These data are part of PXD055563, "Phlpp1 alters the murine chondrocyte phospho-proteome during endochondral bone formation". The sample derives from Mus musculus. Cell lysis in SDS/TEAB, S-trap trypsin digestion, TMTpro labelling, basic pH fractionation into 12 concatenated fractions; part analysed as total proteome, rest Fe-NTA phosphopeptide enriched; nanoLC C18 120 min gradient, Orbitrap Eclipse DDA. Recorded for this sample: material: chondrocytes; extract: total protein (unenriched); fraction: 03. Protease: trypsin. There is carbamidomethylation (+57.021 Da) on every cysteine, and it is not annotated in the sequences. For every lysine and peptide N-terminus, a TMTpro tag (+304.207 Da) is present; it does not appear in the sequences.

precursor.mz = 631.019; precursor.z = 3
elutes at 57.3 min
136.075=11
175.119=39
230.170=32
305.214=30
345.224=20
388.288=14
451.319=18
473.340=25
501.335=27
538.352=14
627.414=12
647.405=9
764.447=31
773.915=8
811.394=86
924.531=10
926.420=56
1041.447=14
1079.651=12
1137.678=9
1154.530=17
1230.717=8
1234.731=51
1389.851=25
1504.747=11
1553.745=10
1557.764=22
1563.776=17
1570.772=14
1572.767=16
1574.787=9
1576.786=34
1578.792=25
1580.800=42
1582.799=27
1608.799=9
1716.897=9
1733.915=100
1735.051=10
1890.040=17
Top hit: KLDDSYSEAVR, probability 0.99
Modifications: only the fixed ones
Monoisotopic mass: 1890.0344 Da
Backbone bonds with an ion: 6 of 10
Measured neutral mass: 1890.035 Da
Marked peaks: 175.119 -> y1; 345.224 -> y3; 811.394 -> y7; 926.420 -> y8; 1041.447 -> y9; 1154.530 -> y10; 773.915 -> b8 2+; 136.075 -> Y immonium; 305.214 -> cleaved tag